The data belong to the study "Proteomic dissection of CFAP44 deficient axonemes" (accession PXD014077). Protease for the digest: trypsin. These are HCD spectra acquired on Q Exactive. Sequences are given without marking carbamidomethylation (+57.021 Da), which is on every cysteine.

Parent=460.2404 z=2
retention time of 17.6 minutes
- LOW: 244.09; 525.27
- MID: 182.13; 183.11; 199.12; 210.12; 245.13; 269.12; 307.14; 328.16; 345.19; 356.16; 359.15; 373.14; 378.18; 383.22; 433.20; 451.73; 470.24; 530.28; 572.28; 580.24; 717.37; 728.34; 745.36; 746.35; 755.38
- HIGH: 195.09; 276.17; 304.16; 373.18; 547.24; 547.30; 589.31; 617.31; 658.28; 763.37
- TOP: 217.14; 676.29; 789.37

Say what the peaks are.
547.30 y4, 763.37 y6, 373.18 b3, 470.24 b4, 617.31 b5, 745.36 b6, 530.28 y4-NH3, 746.35 y6-NH3, 356.16 b3-NH3, 728.34 b6-NH3, 345.19 a3, 589.31 a5, 717.37 a6, 451.73 precursor-NH3 2+

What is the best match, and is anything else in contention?
RSEPFQR - 0.99

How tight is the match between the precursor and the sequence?
Theoretical m/z 460.2409; mass error -1.0 ppm.

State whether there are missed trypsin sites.
1 in total, after R1.

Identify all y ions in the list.
y4 and y6.